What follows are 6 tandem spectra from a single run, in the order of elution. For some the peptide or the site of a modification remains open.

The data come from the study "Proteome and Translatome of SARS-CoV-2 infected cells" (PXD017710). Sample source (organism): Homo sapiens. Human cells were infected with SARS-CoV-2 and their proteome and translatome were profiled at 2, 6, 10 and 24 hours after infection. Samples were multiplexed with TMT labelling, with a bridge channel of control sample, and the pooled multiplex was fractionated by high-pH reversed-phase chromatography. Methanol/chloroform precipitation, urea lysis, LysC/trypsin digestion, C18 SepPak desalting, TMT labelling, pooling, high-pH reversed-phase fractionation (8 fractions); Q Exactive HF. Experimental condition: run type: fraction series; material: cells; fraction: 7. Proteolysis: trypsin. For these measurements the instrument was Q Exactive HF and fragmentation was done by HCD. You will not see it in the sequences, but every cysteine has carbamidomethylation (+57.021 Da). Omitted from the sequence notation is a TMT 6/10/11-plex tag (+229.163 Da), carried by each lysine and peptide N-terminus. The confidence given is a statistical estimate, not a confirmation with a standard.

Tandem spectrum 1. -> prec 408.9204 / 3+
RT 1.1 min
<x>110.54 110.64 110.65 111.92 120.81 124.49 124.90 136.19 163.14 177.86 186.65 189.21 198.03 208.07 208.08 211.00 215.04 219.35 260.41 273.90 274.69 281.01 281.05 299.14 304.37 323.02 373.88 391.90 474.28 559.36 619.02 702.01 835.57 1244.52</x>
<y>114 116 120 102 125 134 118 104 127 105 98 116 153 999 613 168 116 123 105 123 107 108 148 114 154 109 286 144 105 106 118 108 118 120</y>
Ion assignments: no ion series assigned
Best candidate: unknown

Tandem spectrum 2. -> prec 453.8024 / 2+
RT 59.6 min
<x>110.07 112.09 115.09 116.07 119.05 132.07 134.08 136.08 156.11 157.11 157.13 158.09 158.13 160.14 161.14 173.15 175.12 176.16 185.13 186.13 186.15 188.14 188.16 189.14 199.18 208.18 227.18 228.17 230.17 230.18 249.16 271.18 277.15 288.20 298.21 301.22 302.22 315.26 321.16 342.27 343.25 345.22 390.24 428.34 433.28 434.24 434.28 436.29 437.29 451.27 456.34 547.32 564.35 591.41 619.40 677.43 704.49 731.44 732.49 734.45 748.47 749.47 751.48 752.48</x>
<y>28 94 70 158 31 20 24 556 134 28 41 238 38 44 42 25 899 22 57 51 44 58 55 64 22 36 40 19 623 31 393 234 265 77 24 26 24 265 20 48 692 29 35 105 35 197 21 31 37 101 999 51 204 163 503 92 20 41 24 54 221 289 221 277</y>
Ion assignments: no ion series assigned
Best candidate: none found

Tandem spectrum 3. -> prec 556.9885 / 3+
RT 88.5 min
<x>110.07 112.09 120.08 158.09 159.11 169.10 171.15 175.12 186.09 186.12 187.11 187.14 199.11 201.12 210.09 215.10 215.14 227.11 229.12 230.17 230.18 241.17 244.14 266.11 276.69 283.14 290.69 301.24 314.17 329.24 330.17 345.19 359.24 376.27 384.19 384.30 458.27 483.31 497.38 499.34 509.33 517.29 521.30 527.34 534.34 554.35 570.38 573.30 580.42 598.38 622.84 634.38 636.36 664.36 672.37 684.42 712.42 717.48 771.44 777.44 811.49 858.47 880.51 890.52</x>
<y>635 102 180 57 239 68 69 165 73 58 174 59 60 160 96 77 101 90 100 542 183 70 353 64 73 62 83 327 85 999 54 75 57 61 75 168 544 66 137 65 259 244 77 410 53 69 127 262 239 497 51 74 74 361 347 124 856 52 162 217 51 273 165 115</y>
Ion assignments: no ion series assigned
Best candidate: no reliable match

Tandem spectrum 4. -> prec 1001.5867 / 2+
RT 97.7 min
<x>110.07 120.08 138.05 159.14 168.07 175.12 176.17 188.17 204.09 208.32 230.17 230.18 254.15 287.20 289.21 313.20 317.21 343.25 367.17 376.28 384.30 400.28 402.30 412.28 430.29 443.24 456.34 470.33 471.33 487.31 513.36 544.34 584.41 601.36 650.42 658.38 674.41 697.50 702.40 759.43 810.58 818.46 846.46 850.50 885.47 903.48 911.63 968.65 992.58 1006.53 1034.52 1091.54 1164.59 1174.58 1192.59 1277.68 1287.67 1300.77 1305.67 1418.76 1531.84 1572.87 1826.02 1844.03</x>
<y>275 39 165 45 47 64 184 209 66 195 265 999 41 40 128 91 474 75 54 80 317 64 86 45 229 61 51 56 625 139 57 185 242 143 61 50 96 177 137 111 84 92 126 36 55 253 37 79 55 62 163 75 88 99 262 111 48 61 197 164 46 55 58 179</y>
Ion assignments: no ion series assigned
Best candidate: none found

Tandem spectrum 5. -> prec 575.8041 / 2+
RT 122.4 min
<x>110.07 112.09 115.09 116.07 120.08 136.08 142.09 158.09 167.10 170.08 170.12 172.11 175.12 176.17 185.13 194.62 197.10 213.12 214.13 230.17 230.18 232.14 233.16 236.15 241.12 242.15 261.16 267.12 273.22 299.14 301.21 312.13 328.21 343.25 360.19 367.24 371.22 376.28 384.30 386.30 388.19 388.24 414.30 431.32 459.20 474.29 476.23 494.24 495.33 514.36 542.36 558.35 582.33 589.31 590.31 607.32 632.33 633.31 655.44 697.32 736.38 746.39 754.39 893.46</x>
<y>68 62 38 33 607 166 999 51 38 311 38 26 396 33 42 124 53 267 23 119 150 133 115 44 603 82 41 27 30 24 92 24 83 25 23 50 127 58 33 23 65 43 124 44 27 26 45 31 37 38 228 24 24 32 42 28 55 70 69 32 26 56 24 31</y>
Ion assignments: no ion series assigned
Best candidate: none found

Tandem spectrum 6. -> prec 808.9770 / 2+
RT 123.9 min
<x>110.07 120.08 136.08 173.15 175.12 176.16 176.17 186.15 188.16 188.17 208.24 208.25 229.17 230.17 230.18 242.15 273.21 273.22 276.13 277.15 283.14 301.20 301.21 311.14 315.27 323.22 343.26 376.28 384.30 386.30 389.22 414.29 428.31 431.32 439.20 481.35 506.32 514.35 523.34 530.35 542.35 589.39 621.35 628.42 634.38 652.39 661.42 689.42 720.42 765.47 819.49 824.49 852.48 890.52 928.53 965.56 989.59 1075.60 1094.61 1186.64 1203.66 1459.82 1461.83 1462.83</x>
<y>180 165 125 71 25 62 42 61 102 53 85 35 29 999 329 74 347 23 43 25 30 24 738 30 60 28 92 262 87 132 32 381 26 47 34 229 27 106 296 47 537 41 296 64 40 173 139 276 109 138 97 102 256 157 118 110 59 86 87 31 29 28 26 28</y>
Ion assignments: no ion series assigned
Best candidate: unknown